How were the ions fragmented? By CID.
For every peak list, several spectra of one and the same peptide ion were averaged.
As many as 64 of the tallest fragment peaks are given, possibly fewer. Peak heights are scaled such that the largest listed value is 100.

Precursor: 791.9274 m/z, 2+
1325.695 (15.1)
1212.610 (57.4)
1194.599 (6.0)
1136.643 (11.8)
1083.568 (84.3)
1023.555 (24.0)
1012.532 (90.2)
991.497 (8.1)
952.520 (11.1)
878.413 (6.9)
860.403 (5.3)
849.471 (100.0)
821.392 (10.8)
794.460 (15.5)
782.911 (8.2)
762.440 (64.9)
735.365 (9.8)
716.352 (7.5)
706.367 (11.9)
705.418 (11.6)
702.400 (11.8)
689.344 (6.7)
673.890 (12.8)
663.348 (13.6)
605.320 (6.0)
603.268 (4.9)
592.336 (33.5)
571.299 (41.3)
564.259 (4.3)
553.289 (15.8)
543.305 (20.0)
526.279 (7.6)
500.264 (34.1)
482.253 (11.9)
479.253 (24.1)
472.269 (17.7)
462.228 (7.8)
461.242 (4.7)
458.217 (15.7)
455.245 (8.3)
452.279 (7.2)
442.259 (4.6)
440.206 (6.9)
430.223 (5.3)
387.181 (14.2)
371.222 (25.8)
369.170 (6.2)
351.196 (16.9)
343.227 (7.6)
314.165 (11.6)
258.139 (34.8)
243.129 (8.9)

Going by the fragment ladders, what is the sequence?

With a charge of 2+, the precursor at m/z 791.9274 amounts to 1581.840 Da as a neutral molecule.

Start at 19.018 (water plus a proton) and follow the y series from the C-terminus:
y(n) 351.196: +332.178 = an unassigned stretch
y(n) 479.253: +128.057 = Q
y(n) 592.336: +113.083 = L/I
y(n) 705.418: +113.082 = L/I
y(n) 762.440: +57.022 = G
y(n) 849.471: +87.031 = S
y(n) 1012.532: +163.061 = Y
y(n) 1083.568: +71.036 = A
y(n) 1212.610: +129.042 = E
y(n) 1325.695: +113.085 = L/I
Last y ion to MH+: 257.15 = possibly E + K, or R + T

We read the b series from the N-terminus, starting from a proton (1.007):
b(n) 258.139: +257.132 = possibly A + W, or E + K, or R + T
b(n) 371.222: +113.083 = L/I
b(n) 500.264: +129.042 = E
b(n) 571.299: +71.035 = A
b(n) 821.392: +250.093 = possibly C + F, or S + Y
b(n) 878.413: +57.021 = G
b(n) 991.497: +113.084 = L/I

Partial sequence: {257.132}LEAYSGLLQ{332.178}. Read L as L or I.

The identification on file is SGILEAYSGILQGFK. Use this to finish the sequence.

257.132: SGI, 257.138 by calculation
332.178: GFK, 332.185 by calculation
The whole peptide comes to 1581.840 Da, against 1581.840 measured.

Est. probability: 0.99
Peak labels: 243.129 = int(LE) | 258.139 = b3 | 314.165 = int(LEA) | 343.227 = a4 | 351.196 = y3 | 371.222 = b4 | 461.242 = y4-H2O | 462.228 = y4-NH3 | 472.269 = a5 | 479.253 = y4 | 482.253 = b5-H2O | 500.264 = b5 | 543.305 = a6 | 553.289 = b6-H2O | 571.299 = b6 | 592.336 = y5 | 663.348 = y12++ | 705.418 = y6 | 716.352 = b7-H2O | 762.440 = y7 | 782.911 = precursor-H2O++ | 821.392 = b8 | 849.471 = y8 | 860.403 = b9-H2O | 878.413 = b9 | 991.497 = b10 | 1012.532 = y9 | 1083.568 = y10 | 1194.599 = y11-H2O | 1212.610 = y11 | 1325.695 = y12